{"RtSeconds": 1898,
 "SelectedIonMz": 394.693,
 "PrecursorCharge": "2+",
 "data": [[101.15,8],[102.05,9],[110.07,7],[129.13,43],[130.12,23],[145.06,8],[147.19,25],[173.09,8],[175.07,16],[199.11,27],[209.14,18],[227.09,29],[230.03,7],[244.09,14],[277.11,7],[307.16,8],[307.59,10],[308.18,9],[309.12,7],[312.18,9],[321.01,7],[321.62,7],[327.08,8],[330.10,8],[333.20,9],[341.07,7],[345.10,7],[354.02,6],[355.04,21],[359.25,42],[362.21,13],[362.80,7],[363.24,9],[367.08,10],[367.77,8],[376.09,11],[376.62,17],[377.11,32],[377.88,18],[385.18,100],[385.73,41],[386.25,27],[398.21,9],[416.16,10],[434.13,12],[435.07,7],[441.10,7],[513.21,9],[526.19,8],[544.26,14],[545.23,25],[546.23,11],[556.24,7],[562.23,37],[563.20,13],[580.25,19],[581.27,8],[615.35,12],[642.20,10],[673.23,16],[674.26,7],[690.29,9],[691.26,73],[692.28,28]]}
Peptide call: EPQGETK - tentative; alternatively PEQGETK - speculative; alternatively PQETADK - speculative; alternatively EPEASQK - speculative
What each peak is for the first candidate:
a1 102.05
y1-H2O 129.13
y1 147.19
a2 199.11
b2-H2O 209.14
b2 227.09
y2-H2O 230.03
a3 327.08
y6 2+ 330.10
b3 355.04
y3 377.11
parent-H2O 2+ 385.73
y4-H2O 416.16
y4 434.13
y5-H2O 544.26
y5-NH3 545.23
y5-NH3 13C 546.23
y5 562.23
y5 13C 563.20
b6 642.20

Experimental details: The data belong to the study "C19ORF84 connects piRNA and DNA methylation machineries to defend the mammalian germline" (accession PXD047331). The sample originates from Mus musculus. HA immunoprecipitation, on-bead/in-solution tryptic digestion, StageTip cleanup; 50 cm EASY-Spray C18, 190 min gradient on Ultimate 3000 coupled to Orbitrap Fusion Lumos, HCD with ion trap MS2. For digestion, trypsin was used. Instrument: Orbitrap Fusion Lumos, HCD. Fragments were measured at unit resolution, so match them within 0.5 m/z.